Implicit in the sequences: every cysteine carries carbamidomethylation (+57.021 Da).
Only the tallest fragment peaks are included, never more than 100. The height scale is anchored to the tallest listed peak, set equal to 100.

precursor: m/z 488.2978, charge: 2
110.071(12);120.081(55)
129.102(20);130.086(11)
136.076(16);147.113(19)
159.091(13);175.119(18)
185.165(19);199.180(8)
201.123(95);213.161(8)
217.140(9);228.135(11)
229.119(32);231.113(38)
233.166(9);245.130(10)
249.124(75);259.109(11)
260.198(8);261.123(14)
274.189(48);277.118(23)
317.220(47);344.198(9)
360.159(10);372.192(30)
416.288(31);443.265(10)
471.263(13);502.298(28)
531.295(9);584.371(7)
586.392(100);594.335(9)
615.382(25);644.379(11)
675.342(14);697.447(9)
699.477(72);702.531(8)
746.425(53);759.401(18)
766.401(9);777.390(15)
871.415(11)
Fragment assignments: immonium F at 120.081; y1-18 at 129.102; y1-17 at 130.086; y1 at 147.113; internal LV-28 at 185.165; internal LV at 213.161; internal AVG at 228.135; a2 at 249.124; b2-18 at 259.109; y2 at 260.198; b2 at 277.118; y3 at 317.220; b3-18 at 372.192; y4 at 416.288; b4-18 at 471.263; y6 at 586.392; y7 at 699.477
Best candidate: EFLVAVGLK (99%)
Modified residues: none; Elemental formula: C47H78N10O12; Precursor mass error: +1.0 ppm; Share of listed intensity explained: 49%; Backbone bonds with an ion: 6 of 8; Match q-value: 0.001

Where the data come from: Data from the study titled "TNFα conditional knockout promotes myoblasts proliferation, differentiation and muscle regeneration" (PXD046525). The analysed material came from Mus musculus. Sample details: material: primary myoblasts; genotype: floxed control (Tnf flox); time: 2 days differentiation; extract: cytoplasmic protein fraction. The digest was prepared with trypsin. Acquired on Orbitrap Exploris 480 with HCD.